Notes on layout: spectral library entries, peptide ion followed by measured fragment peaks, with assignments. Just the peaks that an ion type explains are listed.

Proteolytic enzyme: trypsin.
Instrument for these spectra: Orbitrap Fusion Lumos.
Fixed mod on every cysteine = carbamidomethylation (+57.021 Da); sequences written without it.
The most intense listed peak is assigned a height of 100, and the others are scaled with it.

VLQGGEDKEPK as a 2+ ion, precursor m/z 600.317
129.102 19 y1-H2O
130.086 3 y1-NH3
147.112 9 y1
185.165 41 a2
186.086 2 internal QG
187.071 1 internal GE
213.160 14 b2
226.154 6 y2-H2O
240.134 2 internal KE-H2O
242.150 5 internal LQ
244.165 34 y2
258.145 3 internal KE
341.220 3 b3
355.196 7 y3-H2O
359.120 2 internal GGED
373.210 5 y3
485.234 18 y9-H2O++
501.302 12 y4
591.307 4 precursor-H2O++
802.393 9 y7
841.401 4 y8-H2O
859.414 74 y8
938.453 5 b9-H2O
956.466 8 b9
969.460 9 y9-H2O
970.445 100 y9-NH3
987.472 51 y9
Probability correct: 0.99

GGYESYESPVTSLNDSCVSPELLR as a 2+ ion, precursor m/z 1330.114
169.134 2 internal PV-CO
175.119 5 y1
197.129 2 internal PV
223.108 4 internal SY-CO
251.103 4 internal SY
280.166 2 internal PVT-H2O
284.161 2 internal SPV
288.204 2 y2
293.114 3 internal YE
298.177 3 internal PVT
340.188 2 internal PEL
350.136 1 internal GYE
362.136 3 internal YES-H2O
379.162 1 a4
380.147 4 internal YES
385.209 3 internal SPVT
401.288 7 y3
407.157 4 b4
427.221 1 internal SPEL
466.193 1 a5
476.179 4 b5-H2O
494.190 5 b5
610.358 4 y5-NH3
627.386 24 y5
639.241 4 b6-H2O
657.255 2 b6
697.390 2 y6-NH3
714.416 25 y6
758.306 1 a7
768.288 3 b7-H2O
786.300 2 b7
813.487 6 y7
855.320 2 b8-H2O
873.331 2 b8
973.513 9 y8
1060.549 49 y9
1158.554 2 y10-NH3
1175.580 16 y10
1272.595 4 y11-NH3
1289.620 34 y11
1402.704 22 y12
1471.722 2 y13-H2O
1489.741 41 y13
1572.771 5 y14-H2O
1590.785 47 y14
1689.845 5 y15
1768.899 6 y16-H2O
1786.908 100 y16
1855.932 6 y17-H2O
1873.941 46 y17
1984.981 6 y18-H2O
Probability correct: 0.99

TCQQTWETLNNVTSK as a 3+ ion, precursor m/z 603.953
147.113 70 y1
262.087 26 b2
335.194 47 y3
390.143 20 b3
434.263 16 y4
518.207 28 b4
548.301 25 y5
601.246 20 b5-H2O
619.254 34 b5
662.350 100 y6
775.434 51 y7
787.325 17 b6-H2O
876.484 71 y8
987.516 22 y9-H2O
1005.520 48 y9
Probability correct: 0.99

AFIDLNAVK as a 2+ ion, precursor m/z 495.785
120.080 74 immonium F
129.102 7 y1-H2O
130.086 4 y1-NH3
147.113 10 y1
186.087 5 internal NA
191.118 100 a2
201.124 6 internal ID-CO
219.113 38 b2
228.134 4 internal LN
229.118 7 internal ID
233.165 14 internal FI-CO
246.181 8 y2
261.159 2 internal FI
285.156 5 internal NAV
299.172 8 internal LNA
317.219 11 y3
342.203 2 internal IDL
343.161 17 internal DLN
376.187 2 internal FID
398.239 3 internal LNAV
414.198 37 internal DLNA
431.262 13 y4
456.245 4 internal IDLN
544.346 34 y5
642.347 5 y6-NH3
659.372 90 y6
674.352 1 b6
755.431 3 y7-NH3
772.456 96 y7
919.525 6 y8
Probability correct: 0.99

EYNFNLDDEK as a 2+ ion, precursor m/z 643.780
120.080 45 immonium F
129.102 76 y1-H2O
130.086 20 y1-NH3
136.075 91 immonium Y
147.113 45 y1
258.144 35 y2-H2O
265.118 91 a2
275.102 31 b2-H2O
276.156 43 y2
293.113 21 b2
389.145 63 b3-H2O
391.182 39 y3
407.155 11 b3
488.200 11 y4-H2O
506.208 55 y4
601.284 12 y5-H2O
619.292 60 y5
716.309 23 y6-NH3
733.335 100 y6
880.402 74 y7
977.419 18 y8-NH3
994.445 60 y8
1011.394 23 b8
Probability correct: 0.99